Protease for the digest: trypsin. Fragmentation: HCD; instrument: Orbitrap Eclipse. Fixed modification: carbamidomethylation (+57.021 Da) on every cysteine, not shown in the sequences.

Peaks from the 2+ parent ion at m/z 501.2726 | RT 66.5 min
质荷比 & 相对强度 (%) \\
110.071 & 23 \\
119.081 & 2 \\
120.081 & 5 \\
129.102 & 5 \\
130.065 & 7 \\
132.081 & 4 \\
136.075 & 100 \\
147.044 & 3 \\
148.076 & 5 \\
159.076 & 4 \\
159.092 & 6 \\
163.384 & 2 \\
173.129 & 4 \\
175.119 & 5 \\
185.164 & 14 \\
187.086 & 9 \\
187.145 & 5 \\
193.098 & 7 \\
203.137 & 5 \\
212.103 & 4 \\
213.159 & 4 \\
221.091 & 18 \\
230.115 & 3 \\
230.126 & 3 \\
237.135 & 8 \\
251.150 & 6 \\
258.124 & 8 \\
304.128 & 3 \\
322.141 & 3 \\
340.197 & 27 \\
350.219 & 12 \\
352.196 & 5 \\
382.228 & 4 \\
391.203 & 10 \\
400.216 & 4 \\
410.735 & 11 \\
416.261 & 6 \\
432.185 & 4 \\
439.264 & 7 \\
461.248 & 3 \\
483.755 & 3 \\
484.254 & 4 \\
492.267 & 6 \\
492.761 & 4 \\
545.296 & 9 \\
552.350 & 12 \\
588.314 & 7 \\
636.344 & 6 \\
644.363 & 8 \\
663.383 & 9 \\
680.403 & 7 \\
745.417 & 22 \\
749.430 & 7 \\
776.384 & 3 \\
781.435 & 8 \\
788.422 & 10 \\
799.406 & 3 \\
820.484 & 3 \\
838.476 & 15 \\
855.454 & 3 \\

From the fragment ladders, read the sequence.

The neutral mass calculated from the precursor m/z 501.2726 and charge 2+ is 1000.531 Da.

In the y series, reading runs from the C-terminus and begins at water plus a proton (19.018):
y2 203.137: +184.119 = a gap that could be A + L/I
y3 340.197: +137.060 = H
y4 439.264: +99.067 = V
y5 552.350: +113.086 = L/I
y6 680.403: +128.053 = Q
y8 838.476: +158.073 = a gap that could be A + S, or G + T
From the final y ion to the full peptide (MH+): 163.06 = Y

Series: b; read from: N-terminus; start: a proton (1.007):
b2 221.091: +220.084 = a gap that could be G + Y
b3 322.141: +101.050 = T
b 799.406: +477.265 = a stretch of undetermined residues
Gap between the last b ion and the whole peptide (MH+, less water): 184.12 = a gap that could be A + L/I

From b 221.091, y 838.476 and the neutral mass: 57.02 = G

So far the sequence reads YGTQLVH(184.119 Da), with masses in place of the unread parts. Any L could be I.

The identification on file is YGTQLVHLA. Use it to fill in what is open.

184.119 Da is LA, whose residues add up to 184.121.
Whole peptide: calculated 1000.534 Da, measured 1000.531.

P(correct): 0.99
Matched peaks:
* 110.07 = imm(H)
* 136.08 = imm(Y)
* 159.08 = internal-GT
* 185.16 = internal-LV-CO
* 193.10 = a2
* 203.14 = y2
* 212.10 = internal-TQ-H2O
* 213.16 = internal-LV
* 221.09 = b2
* 230.12 = internal-TQ
* 237.14 = internal-VH
* 251.15 = internal-HL
* 304.13 = b3-H2O
* 322.14 = b3
* 340.20 = y3
* 350.22 = internal-LVH
* 382.23 = y7-H2O++
* 391.20 = b7-H2O++
* 400.22 = internal-GTQL
* 410.74 = y8-H2O++
* 432.19 = b4-H2O
* 439.26 = y4
* 492.27 = precursor-H2O++
* 492.76 = precursor-NH3++
* 552.35 = y5
* 663.38 = y6-NH3
* 680.40 = y6
* 799.41 = b7
* 838.48 = y8